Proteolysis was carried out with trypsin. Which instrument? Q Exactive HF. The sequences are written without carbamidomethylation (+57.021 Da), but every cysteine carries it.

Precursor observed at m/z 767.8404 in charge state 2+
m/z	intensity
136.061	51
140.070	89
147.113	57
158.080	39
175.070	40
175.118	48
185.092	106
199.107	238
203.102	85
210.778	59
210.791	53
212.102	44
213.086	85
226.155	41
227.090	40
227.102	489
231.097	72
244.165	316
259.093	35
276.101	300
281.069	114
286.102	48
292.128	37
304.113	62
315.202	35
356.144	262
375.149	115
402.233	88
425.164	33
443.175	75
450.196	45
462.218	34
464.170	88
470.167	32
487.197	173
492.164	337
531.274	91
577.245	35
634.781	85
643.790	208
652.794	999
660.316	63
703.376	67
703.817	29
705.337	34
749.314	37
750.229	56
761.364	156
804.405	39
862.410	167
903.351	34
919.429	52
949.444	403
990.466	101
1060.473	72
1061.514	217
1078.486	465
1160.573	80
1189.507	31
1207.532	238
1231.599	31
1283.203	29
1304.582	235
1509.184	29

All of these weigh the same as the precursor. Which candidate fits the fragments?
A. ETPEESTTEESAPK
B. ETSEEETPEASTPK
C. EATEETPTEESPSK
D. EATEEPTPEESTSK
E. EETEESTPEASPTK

The peptide is ETPEESTTEESAPK (A). Ion types: b and y; matched: 14 for A, 6 for B, 1 for C, 1 for D and 3 for E.

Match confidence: 0.99
Fragment assignments: 652.79 y12++, 227.10 internal PE, 1078.49 y10, 949.44 y9, 244.17 y2, 356.14 internal PEE, 199.11 internal TP, 1207.53 y11, 1304.58 y12, 643.79 y12-H2O++, 862.41 y8, 761.36 y7, 531.27 y5, 402.23 y4, 213.09 b2-H2O, 203.10 a2, 443.18 internal PEES, 1060.47 y10-H2O, 231.10 b2, 660.32 y6, 147.11 y1, 226.16 y2-H2O, 259.09 internal EE, 315.20 y3, 1189.51 y11-H2O